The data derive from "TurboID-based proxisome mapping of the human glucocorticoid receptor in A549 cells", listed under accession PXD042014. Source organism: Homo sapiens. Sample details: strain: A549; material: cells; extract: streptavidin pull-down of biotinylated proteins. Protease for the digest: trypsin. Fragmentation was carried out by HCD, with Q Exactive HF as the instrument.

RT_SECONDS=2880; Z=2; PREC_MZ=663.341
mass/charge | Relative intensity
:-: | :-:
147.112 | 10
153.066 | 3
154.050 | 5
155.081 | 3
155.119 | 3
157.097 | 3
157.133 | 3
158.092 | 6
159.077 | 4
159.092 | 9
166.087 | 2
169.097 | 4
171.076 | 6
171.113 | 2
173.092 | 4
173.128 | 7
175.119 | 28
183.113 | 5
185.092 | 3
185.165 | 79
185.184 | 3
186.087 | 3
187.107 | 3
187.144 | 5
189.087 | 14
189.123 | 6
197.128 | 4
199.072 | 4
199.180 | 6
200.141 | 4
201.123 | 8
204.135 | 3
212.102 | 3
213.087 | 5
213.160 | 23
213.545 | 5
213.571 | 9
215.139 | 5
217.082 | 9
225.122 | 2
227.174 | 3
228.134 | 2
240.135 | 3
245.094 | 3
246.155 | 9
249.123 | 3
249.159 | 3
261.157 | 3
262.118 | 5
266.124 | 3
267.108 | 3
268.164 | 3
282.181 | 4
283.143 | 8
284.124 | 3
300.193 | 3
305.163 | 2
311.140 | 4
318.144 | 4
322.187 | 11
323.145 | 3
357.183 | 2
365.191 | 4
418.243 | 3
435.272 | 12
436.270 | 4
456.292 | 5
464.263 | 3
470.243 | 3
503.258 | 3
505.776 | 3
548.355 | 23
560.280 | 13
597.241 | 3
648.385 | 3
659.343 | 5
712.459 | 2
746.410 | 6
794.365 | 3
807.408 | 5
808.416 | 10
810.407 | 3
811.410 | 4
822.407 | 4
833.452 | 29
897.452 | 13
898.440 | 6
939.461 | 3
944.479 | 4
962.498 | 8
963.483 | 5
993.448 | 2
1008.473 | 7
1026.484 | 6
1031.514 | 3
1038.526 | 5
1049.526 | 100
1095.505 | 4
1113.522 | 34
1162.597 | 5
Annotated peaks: 158.092 y1-NH3; 175.119 y1; 185.165 a2; 213.160 b2; 282.181 b3-H2O; 300.193 b3; 305.163 y2-NH3; 322.187 y2; 418.243 y3-NH3; 435.272 y3; 548.355 y4; 810.407 y6; 833.452 y7-CH4SO; 897.452 y7; 962.498 y8-CH4SO; 1008.473 y8-H2O; 1026.484 y8; 1049.526 y9-CH4SO; 1095.505 y9-H2O; 1113.522 y9
Rank 1: VISESM[Oxidation]DILFR
Estimated probability: 99%
Competing matches: none
Molecular formula: C58H96N14O19S; Taxon: Homo sapiens; Order not shown by the fragments: V1-I2, M6-D7